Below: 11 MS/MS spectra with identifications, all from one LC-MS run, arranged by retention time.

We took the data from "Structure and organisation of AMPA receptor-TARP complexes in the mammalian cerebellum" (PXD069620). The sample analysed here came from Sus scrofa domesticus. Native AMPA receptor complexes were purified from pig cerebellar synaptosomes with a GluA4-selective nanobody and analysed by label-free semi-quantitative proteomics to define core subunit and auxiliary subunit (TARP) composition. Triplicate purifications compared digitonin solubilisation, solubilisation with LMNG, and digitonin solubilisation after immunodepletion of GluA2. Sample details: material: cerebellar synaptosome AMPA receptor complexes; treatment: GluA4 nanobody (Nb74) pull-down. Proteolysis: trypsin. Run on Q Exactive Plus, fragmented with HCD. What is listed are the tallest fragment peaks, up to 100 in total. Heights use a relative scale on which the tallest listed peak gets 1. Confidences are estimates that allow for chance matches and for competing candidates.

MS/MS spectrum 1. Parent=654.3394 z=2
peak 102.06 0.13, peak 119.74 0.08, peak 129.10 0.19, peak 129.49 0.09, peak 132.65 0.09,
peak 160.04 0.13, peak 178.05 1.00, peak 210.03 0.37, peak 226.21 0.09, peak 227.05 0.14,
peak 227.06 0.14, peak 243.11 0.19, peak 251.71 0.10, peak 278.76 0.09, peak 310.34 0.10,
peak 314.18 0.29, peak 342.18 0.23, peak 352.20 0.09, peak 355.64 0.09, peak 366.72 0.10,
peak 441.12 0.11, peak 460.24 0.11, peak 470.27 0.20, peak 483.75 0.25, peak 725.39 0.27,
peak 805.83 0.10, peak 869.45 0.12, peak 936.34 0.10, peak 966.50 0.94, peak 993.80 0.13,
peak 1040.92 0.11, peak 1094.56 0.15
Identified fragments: 470.27 is y4, 725.39 is y7, 869.45 is y9, 966.50 is y10, 483.75 is y10^2, 1094.56 is y12, 342.18 is b5, 314.18 is a5
Best candidate: GGVGAPGSPGTPPTR
Confidence: 90%
Other contenders: -
Mods: none
Backbone bonds with an ion: 5 of 14
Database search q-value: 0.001
Order taken from the database: G1-V3, G4-A5, G7-S8, P9-T11, P12-R15

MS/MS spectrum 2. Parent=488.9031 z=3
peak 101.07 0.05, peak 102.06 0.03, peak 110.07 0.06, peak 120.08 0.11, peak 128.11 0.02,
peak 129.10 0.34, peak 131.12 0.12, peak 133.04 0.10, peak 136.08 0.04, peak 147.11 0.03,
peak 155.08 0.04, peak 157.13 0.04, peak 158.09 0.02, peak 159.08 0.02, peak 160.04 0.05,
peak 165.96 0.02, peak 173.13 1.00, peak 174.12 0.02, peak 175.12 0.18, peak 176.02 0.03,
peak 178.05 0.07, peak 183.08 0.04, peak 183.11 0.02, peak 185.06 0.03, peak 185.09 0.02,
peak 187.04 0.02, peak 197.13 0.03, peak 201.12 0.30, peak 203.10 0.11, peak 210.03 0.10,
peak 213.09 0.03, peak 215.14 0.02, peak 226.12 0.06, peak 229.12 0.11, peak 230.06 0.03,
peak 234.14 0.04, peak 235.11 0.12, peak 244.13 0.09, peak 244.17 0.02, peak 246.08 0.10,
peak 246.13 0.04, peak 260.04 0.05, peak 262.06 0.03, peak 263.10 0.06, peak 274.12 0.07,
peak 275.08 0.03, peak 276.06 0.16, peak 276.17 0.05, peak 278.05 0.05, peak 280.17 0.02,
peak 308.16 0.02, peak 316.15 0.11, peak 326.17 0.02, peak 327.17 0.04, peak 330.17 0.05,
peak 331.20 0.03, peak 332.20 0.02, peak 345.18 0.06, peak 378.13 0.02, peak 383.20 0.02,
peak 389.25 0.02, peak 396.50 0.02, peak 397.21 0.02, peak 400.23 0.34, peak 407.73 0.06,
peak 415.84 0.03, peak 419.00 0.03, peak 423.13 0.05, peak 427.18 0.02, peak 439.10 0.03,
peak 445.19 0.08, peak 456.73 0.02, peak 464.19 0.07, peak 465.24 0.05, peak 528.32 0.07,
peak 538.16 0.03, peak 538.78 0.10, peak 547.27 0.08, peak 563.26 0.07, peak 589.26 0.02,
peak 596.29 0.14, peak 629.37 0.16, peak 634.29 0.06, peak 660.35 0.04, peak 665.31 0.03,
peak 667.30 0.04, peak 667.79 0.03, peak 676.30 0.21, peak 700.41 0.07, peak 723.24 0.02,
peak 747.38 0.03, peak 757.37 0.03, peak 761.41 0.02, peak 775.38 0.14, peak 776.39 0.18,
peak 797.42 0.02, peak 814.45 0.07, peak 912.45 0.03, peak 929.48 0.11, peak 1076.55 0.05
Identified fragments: 175.12 is y1, 400.23 is y3, 528.32 is y4, 629.37 is y5, 700.41 is y6, 814.45 is y7, 407.73 is y7^2, 929.48 is y8, 465.24 is y8^2, 1076.55 is y9, 538.78 is y9^2, 596.29 is y10^2, 676.30 is y11^2, 274.12 is b2, 158.09 is y1-17, 383.20 is y3-17, 797.42 is y7-17, 912.45 is y8-17, 456.73 is y8-17^2, 667.30 is y11-18^2, 667.79 is y11-17^2, 246.13 is a2, 378.13 is int. DFD, 423.13 is int. C[+57.0215]DF, 538.16 is int. C[+57.0215]DFD, 101.07 is Q immonium, 120.08 is F immonium, 133.04 is C(cam) immonium
Best candidate: IC[+57.0215]DFDNATKPQR
Confidence: 99%
Other contenders: -
Mods: carbamidomethylation on C2
Backbone bonds with an ion: 10 of 11
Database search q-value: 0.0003
Order taken from the database: P10-Q11

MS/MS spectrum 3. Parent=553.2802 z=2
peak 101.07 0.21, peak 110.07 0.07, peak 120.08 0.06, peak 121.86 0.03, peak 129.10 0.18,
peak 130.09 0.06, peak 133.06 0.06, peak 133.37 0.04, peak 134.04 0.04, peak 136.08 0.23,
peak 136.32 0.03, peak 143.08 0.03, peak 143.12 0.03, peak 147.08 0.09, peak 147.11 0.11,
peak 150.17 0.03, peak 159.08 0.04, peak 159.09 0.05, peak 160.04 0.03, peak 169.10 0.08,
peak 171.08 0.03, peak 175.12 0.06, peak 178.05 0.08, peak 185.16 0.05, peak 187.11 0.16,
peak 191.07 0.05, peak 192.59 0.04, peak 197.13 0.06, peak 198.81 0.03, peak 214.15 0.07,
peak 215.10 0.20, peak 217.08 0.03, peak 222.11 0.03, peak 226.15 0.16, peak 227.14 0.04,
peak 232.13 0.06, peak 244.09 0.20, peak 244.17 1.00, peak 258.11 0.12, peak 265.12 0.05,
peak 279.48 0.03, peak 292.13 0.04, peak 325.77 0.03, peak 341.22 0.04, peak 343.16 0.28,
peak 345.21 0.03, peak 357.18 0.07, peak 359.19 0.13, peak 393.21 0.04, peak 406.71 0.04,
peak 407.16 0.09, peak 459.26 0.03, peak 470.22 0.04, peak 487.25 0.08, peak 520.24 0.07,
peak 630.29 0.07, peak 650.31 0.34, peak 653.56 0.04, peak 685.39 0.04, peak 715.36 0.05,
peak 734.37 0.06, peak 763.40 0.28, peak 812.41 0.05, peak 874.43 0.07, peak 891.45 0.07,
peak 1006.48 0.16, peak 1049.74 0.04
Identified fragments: 147.11 is y1, 244.17 is y2, 359.19 is y3, 487.25 is y4, 650.31 is y5, 763.40 is y6, 891.45 is y7, 1006.48 is y8, 215.10 is b2, 343.16 is b3, 129.10 is y1-18, 130.09 is y1-17, 226.15 is y2-18, 227.14 is y2-17, 470.22 is y4-17, 874.43 is y7-17, 187.11 is a2, 244.09 is int. DQ, 292.13 is int. YQ, 357.18 is int. DQL, 407.16 is int. YQD, 520.24 is int. DQLY, 101.07 is Q immonium, 136.08 is Y immonium
Best candidate: VDQLYQDPK
Confidence: 99%
Other contenders: -
Mods: none
Backbone bonds with an ion: 8 of 8
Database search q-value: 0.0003
Order taken from the database: none

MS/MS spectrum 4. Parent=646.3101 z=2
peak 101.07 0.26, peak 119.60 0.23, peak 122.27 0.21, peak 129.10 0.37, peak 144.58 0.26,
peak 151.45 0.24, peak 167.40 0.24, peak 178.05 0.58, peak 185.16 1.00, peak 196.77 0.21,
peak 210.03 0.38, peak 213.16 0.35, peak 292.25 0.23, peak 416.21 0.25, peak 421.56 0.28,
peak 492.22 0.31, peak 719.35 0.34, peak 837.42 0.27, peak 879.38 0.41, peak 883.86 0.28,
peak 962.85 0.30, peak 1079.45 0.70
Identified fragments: 492.22 is y4, 719.35 is y6, 879.38 is y7, 1079.45 is y9, 213.16 is b2, 129.10 is y1-18, 185.16 is a2
Best candidate: VLEAC[+57.0215]NIAC[+57.0215]NK
Confidence: 90%
Other contenders: -
Mods: carbamidomethylation on C5 and carbamidomethylation on C9
Backbone bonds with an ion: 4 of 10
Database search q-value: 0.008
Order taken from the database: V1-L2, E3-A4, N6-I7, A8-K11

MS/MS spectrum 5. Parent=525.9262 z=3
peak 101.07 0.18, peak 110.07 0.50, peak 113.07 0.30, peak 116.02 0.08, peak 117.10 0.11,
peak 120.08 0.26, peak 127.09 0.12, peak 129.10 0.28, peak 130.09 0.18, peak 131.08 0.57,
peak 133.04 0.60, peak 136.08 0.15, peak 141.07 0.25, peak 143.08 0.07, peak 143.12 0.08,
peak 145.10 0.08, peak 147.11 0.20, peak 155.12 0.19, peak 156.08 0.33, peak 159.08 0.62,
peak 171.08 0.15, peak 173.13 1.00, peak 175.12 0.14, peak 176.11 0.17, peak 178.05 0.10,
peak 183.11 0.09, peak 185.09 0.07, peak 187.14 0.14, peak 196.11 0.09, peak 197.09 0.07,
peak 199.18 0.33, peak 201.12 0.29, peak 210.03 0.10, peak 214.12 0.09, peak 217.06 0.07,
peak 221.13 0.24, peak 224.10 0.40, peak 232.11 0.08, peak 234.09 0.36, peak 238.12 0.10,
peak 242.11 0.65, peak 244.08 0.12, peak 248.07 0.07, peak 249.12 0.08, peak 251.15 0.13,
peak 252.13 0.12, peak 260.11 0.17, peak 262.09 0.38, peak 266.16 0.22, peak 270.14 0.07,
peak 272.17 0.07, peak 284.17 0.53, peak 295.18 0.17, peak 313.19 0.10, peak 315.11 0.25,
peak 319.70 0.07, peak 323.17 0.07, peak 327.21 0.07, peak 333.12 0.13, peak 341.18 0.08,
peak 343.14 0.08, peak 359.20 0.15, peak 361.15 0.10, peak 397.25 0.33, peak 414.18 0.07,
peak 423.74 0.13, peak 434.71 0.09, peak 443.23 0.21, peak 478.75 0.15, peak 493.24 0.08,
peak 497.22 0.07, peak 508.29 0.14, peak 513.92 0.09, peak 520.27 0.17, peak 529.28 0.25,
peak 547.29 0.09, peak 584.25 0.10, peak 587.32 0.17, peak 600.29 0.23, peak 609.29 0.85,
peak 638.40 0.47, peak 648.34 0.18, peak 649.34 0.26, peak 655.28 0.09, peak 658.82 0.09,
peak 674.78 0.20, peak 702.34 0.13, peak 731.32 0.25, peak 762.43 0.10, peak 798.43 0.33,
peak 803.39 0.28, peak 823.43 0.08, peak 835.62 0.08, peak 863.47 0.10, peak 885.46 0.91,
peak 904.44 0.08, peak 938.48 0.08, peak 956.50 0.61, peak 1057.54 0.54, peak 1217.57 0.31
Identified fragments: 147.11 is y1, 284.17 is y2, 397.25 is y3, 638.40 is y5, 319.70 is y5^2, 798.43 is y6, 885.46 is y7, 443.23 is y7^2, 956.50 is y8, 478.75 is y8^2, 1057.54 is y9, 529.28 is y9^2, 1217.57 is y10, 609.29 is y10^2, 658.82 is y11^2, 159.08 is b2, 129.10 is y1-18, 130.09 is y1-17, 266.16 is y2-18, 508.29 is y4-17, 938.48 is y8-18, 520.27 is y9-18^2, 600.29 is y10-18^2, 141.07 is b2-18, 242.11 is b3-18, 341.18 is b4-18, 131.08 is a2, 173.13 is int. TV-28, 183.11 is int. TV-18, 201.12 is int. TV, 232.11 is int. VC[+57.0215]-28, 234.09 is int. C[+57.0215]T-28, 244.08 is int. C[+57.0215]T-18, 248.07 is int. SC[+57.0215], 251.15 is int. LH, 260.11 is int. VC[+57.0215], 262.09 is int. C[+57.0215]T, 315.11 is int. C[+57.0215]TA-18, 333.12 is int. C[+57.0215]TA, 343.14 is int. TVC[+57.0215]-18, 361.15 is int. TVC[+57.0215], 101.07 is Q immonium, 110.07 is H immonium, 133.04 is C(cam) immonium
Best candidate: GTTVC[+57.0215]TASC[+57.0215]LQLHK
Confidence: 99%
Other contenders: -
Mods: carbamidomethylation on C5 and carbamidomethylation on C9
Backbone bonds with an ion: 11 of 13
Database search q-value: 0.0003
Organism: Sus scrofa
Order taken from the database: G1-T2, L10-Q11

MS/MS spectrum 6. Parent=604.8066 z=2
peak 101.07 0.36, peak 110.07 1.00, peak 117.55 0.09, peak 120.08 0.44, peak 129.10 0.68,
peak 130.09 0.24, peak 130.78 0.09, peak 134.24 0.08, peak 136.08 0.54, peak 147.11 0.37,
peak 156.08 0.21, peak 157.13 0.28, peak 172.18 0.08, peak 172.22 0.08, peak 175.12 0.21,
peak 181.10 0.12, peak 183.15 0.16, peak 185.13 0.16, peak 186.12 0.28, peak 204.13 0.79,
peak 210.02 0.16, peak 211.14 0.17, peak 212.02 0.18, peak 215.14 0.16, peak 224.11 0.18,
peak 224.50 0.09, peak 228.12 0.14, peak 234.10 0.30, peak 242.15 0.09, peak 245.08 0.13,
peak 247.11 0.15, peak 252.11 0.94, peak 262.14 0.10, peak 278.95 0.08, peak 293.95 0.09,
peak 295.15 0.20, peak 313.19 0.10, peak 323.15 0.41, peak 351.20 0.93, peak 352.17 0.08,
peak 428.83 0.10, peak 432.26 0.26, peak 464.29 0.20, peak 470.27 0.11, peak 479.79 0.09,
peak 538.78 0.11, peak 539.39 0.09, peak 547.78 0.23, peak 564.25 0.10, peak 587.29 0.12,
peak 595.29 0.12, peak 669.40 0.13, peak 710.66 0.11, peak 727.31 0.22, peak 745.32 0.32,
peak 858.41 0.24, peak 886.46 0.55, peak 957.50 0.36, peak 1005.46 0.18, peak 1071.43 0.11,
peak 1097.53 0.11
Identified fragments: 147.11 is y1, 204.13 is y2, 351.20 is y3, 464.29 is y4, 886.46 is y8, 957.50 is y9, 547.78 is y10^2, 252.11 is b3, 323.15 is b4, 745.32 is b8, 858.41 is b9, 129.10 is y1-18, 130.09 is y1-17, 186.12 is y2-18, 538.78 is y10-18^2, 234.10 is b3-18, 564.25 is b7-18, 727.31 is b8-18, 224.11 is a3, 295.15 is a4, 110.07 is H immonium, 120.08 is F immonium, 136.08 is Y immonium
Best candidate: GGHAGTTYIFGK
Confidence: 99%
Other contenders: -
Mods: none
Backbone bonds with an ion: 7 of 11
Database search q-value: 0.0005
Order taken from the database: G5-Y8

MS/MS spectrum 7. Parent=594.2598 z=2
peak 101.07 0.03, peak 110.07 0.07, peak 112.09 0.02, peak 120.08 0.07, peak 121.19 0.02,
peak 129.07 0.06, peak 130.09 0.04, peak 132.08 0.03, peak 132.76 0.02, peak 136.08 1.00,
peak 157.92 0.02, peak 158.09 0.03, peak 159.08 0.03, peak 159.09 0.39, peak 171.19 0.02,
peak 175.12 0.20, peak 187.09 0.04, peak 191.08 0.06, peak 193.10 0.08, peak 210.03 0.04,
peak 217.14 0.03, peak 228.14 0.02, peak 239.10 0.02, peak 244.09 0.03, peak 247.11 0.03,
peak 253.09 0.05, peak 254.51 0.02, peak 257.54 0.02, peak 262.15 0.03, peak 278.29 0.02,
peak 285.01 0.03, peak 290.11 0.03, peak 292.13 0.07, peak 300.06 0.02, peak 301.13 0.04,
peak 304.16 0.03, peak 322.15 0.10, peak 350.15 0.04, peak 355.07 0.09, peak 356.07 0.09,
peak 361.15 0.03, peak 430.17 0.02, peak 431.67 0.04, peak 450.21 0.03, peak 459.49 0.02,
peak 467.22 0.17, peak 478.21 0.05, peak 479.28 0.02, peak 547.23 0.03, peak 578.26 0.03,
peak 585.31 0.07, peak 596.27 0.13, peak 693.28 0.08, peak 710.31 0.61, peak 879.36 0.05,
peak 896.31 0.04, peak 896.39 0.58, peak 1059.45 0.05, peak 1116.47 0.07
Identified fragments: 175.12 is y1, 304.16 is y2, 467.22 is y3, 596.27 is y4, 710.31 is y5, 896.39 is y6, 1059.45 is y7, 1116.47 is y8, 129.07 is b2, 292.13 is b3, 478.21 is b4, 158.09 is y1-17, 578.26 is y4-18, 693.28 is y5-17, 879.36 is y6-17, 101.07 is a2, 450.21 is a4, 244.09 is int. NE, 301.13 is int. WN, 322.15 is int. YW-28, 350.15 is int. YW, 430.17 is int. WNE, 112.09 is R-17 immonium, 136.08 is Y immonium, 159.09 is W immonium
Best candidate: AGYWNEYER
Confidence: 99%
Other contenders: -
Mods: none
Backbone bonds with an ion: 8 of 8
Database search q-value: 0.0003
Order taken from the database: none

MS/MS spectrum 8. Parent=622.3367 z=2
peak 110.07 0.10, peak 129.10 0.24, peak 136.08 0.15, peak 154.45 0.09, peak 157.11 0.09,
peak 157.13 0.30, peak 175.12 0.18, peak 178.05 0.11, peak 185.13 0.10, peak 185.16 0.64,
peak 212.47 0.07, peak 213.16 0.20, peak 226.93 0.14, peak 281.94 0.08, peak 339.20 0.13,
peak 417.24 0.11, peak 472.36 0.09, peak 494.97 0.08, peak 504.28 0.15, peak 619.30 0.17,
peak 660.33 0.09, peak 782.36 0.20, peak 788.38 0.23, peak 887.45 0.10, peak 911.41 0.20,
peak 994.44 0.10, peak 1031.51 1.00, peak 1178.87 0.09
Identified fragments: 175.12 is y1, 417.24 is y3, 660.33 is y5, 788.38 is y6, 887.45 is y7, 1031.51 is y9, 213.16 is b2, 157.11 is y1-18, 339.20 is b4-18, 185.16 is a2
Best candidate: VLGSVQQDLER
Confidence: 99%
Other contenders: -
Mods: none
Backbone bonds with an ion: 6 of 10
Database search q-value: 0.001
Organism: Sus scrofa
Order taken from the database: V1-L2, G3-S4, Q7-D8, L9-E10

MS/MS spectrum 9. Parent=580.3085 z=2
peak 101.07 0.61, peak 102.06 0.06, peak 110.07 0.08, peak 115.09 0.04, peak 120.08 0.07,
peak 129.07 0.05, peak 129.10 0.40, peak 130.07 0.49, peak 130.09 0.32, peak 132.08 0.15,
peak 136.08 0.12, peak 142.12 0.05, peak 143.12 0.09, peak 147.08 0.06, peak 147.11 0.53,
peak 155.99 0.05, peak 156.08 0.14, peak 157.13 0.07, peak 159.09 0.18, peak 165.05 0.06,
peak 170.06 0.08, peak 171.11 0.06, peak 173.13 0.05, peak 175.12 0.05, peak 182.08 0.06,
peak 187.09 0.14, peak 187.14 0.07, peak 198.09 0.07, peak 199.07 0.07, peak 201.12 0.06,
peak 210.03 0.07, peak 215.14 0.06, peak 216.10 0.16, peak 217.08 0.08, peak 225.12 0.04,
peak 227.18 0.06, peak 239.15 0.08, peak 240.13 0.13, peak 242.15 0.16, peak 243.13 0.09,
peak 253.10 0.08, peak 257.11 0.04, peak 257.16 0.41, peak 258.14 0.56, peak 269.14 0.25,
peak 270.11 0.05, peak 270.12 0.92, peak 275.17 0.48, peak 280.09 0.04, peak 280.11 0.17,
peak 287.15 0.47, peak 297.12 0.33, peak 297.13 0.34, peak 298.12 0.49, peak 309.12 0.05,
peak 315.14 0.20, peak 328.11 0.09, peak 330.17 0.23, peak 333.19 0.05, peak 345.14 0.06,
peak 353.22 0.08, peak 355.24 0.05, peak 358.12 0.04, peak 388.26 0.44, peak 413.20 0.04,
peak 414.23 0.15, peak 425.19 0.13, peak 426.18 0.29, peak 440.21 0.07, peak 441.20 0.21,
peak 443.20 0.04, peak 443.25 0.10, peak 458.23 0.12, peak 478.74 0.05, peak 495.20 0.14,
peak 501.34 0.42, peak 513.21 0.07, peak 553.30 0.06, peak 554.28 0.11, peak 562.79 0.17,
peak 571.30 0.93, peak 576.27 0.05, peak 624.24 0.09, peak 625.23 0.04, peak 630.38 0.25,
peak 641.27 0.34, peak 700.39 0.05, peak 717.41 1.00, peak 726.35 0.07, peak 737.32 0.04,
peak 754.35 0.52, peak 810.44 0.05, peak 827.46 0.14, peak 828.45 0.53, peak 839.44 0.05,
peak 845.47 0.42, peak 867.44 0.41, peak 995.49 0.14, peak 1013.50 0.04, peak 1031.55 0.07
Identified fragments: 147.11 is y1, 275.17 is y2, 388.26 is y3, 501.34 is y4, 630.38 is y5, 717.41 is y6, 845.47 is y7, 1031.55 is y8, 315.14 is b2, 443.20 is b3, 1013.50 is b8, 129.10 is y1-18, 130.09 is y1-17, 257.16 is y2-18, 258.14 is y2-17, 700.39 is y6-17, 827.46 is y7-18, 828.45 is y7-17, 414.23 is y7-18^2, 297.13 is b2-18, 298.12 is b2-17, 425.19 is b3-18, 426.18 is b3-17, 513.21 is b4-17, 641.27 is b5-18, 754.35 is b6-18, 867.44 is b7-18, 995.49 is b8-18, 101.07 is a1, 287.15 is a2, 571.30 is parent-18^2, 198.09 is int. QS-18, 199.07 is int. SE-18, 215.14 is int. EL-28, 216.10 is int. QS, 217.08 is int. SE, 225.12 is int. EL-18, 227.18 is int. LL, 242.15 is int. LQ, 243.13 is int. EL, 330.17 is int. SEL, 345.14 is int. QSE, 355.24 is int. LLQ, 443.25 is int. SELL, 458.23 is int. QSEL, 102.06 is E immonium, 159.09 is W immonium
Best candidate: QWQSELLQK
Confidence: 99%
Other contenders: -
Mods: none
Backbone bonds with an ion: 8 of 8
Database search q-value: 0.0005
Order taken from the database: none

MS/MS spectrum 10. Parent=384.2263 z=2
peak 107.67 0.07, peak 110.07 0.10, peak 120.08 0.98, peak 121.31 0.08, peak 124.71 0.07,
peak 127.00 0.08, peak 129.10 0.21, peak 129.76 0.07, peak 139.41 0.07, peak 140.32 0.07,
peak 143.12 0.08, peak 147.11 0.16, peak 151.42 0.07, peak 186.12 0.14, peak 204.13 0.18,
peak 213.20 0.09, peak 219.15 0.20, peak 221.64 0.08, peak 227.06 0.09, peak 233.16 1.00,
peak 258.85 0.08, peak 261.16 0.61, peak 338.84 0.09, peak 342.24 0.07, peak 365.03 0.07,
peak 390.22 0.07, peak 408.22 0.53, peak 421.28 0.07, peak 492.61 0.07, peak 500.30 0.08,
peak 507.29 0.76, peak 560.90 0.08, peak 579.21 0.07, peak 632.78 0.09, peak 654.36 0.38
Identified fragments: 147.11 is y1, 204.13 is y2, 408.22 is y4, 654.36 is y6, 261.16 is b2, 507.29 is b4, 129.10 is y1-18, 186.12 is y2-18, 233.16 is a2, 120.08 is F immonium
Best candidate: LFVFGGK
Confidence: 99%
Other contenders: -
Mods: none
Backbone bonds with an ion: 6 of 6
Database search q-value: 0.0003
Organism: Sus scrofa
Order taken from the database: none

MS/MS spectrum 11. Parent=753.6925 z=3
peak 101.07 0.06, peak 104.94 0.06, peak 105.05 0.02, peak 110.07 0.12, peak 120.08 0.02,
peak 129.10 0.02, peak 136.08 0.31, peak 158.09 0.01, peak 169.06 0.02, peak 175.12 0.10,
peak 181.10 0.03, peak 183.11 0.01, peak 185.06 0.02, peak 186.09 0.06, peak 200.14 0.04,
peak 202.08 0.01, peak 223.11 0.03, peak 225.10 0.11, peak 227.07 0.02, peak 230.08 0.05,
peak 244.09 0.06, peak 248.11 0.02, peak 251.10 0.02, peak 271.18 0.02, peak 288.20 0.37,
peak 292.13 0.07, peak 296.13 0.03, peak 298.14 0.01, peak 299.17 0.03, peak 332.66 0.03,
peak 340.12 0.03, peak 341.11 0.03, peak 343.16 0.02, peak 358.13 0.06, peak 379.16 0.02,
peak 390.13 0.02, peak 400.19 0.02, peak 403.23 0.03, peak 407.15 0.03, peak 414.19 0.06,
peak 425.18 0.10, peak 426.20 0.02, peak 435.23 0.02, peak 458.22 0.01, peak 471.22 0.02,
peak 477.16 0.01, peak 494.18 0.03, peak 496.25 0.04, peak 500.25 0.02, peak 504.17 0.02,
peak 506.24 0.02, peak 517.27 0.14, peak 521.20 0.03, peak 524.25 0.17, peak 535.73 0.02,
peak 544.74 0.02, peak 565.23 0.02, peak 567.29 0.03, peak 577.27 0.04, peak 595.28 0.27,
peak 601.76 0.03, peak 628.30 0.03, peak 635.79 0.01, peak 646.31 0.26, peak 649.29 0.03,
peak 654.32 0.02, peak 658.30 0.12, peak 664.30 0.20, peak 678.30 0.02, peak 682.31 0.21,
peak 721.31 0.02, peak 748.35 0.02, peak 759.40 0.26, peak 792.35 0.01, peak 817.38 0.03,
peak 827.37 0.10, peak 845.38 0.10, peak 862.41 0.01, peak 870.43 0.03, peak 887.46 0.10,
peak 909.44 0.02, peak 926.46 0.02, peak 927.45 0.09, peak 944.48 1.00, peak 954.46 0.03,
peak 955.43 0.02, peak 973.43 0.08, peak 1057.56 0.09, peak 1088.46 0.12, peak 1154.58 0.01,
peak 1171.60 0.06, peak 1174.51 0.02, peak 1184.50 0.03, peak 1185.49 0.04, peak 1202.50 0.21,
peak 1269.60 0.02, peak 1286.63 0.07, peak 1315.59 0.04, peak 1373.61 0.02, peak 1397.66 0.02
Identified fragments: 175.12 is y1, 288.20 is y2, 403.23 is y3, 517.27 is y4, 646.31 is y5, 759.40 is y6, 887.46 is y7, 944.48 is y8, 1057.56 is y9, 1171.60 is y10, 1286.63 is y11, 225.10 is b2, 296.13 is b3, 425.18 is b4, 524.25 is b5, 595.28 is b6, 298.14 is b6^2, 682.31 is b7, 845.38 is b8, 973.43 is b9, 1088.46 is b10, 544.74 is b10^2, 1202.50 is b11, 601.76 is b11^2, 1315.59 is b12, 658.30 is b12^2, 158.09 is y1-17, 271.18 is y2-17, 500.25 is y4-17, 628.30 is y5-18, 870.43 is y7-17, 435.23 is y7-18^2, 926.46 is y8-18, 927.45 is y8-17, 1154.58 is y10-17, 1269.60 is y11-17, 1397.66 is y12-17, 909.44 is y16-17^2, 506.24 is b5-18, 577.27 is b6-18, 664.30 is b7-18, 332.66 is b7-18^2, 827.37 is b8-18, 414.19 is b8-18^2, 955.43 is b9-18, 535.73 is b10-18^2, 1184.50 is b11-18, 1185.49 is b11-17, 649.29 is b12-18^2, 678.30 is b13-17^2, 496.25 is a5, 567.29 is a6, 654.32 is a7, 817.38 is a8, 1174.51 is a11, 186.09 is int. GQ, 202.08 is int. DN-28, 223.11 is int. SY-28, 230.08 is int. DN, 244.09 is int. QD, 251.10 is int. SY, 292.13 is int. YQ, 299.17 is int. IGQ, 343.16 is int. DNI, 358.13 is int. QDN, 379.16 is int. SYQ, 407.15 is int. YQD, 471.22 is int. QDNI, 494.18 is int. SYQD, 521.20 is int. YQDN, 101.07 is Q immonium, 110.07 is H immonium, 136.08 is Y immonium
Best candidate: HSAEVASYQDNIGQLENDLR
Confidence: 99%
Other contenders: -
Mods: none
Backbone bonds with an ion: 18 of 19
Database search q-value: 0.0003
Order taken from the database: H1-S2